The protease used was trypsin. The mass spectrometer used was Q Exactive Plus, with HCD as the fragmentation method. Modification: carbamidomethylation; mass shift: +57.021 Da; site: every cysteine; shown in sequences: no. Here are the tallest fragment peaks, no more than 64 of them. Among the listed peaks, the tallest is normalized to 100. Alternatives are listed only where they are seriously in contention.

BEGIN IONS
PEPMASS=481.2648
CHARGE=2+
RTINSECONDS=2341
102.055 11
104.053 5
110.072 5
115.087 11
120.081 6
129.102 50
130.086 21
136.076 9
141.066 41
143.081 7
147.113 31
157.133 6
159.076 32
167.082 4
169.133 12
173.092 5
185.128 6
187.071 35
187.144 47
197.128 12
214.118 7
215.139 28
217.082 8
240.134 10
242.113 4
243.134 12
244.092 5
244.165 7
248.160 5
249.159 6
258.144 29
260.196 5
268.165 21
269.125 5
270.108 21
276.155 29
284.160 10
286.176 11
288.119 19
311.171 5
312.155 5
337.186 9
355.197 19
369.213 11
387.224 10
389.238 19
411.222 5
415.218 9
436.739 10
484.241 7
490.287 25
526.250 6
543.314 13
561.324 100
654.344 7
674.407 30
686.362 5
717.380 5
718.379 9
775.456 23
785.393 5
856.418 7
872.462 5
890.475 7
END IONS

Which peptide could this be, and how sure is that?
ADTIATIEK
Confidence in the match: 99%

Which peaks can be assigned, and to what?
- E immonium, 102.055
- y1-H2O, 129.102
- y1-NH3, 130.086
- y1, 147.113
- int(IA-CO), 157.133
- a2, 159.076
- int(AT), 173.092
- int(IA), 185.128
- b2, 187.071
- int(TI-CO), 187.144
- int(TI-H2O), 197.128
- int(TI), 215.139
- int(DT), 217.082
- int(IE), 243.134
- y2-H2O, 258.144
- int(TIA-H2O), 268.165
- b3-H2O, 270.108
- y2, 276.155
- int(TIA), 286.176
- b3, 288.119
- int(TIAT), 387.224
- y3, 389.238
- int(ATIE), 415.218
- y8-H2O(2+), 436.739
- y4, 490.287
- y5-H2O, 543.314
- y5, 561.324
- y6, 674.407
- y7, 775.456
- y8, 890.475

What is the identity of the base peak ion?
m/z 561.324 = y5; the last 5 residues (ATIEK), charge 1+.

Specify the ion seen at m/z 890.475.
m/z 890.475, ion y8, the last 8 residues (DTIATIEK), charge 1+.

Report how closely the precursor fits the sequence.
m/z (calc) = 481.2637; error = +2.4 ppm.

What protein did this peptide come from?
Ubiquitin carboxyl-terminal hydrolase 4 (USP4, Q13107), residues 159 to 167.